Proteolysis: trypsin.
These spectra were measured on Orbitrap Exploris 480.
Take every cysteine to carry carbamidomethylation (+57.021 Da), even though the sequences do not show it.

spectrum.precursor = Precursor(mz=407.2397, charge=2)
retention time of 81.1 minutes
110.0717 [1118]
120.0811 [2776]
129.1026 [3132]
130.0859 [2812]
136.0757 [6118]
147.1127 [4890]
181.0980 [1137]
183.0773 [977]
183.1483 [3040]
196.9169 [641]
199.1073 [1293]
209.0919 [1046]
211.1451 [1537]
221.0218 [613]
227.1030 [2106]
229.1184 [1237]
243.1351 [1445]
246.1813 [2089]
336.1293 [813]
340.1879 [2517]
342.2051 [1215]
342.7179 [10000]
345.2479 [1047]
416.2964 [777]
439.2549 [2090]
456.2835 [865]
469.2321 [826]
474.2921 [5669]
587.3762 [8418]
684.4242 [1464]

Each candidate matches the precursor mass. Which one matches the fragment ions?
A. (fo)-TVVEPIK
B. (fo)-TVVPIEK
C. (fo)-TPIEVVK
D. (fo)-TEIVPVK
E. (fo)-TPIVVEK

The peptide is (fo)-TPIEVVK (C). Matches among the b and y ions: 4 for A, 4 for B, 10 for C, 4 for D and 8 for E.

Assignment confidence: strong
Identified fragments: 129.10 [y1-H2O]; 130.09 [y1-NH3]; 147.11 [y1]; 183.15 [int(PI-CO)]; 199.11 [a2]; 209.09 [b2-H2O]; 211.15 [int(PI)]; 227.10 [b2]; 229.12 [int(EV)]; 243.14 [int(IE)]; 246.18 [y2]; 340.19 [b3]; 342.21 [int(IEV)]; 342.72 [y6(2+)]; 345.25 [y3]; 439.25 [int(PIEV)]; 456.28 [y4-H2O]; 469.23 [b4]; 474.29 [y4]; 587.38 [y5]; 684.42 [y6]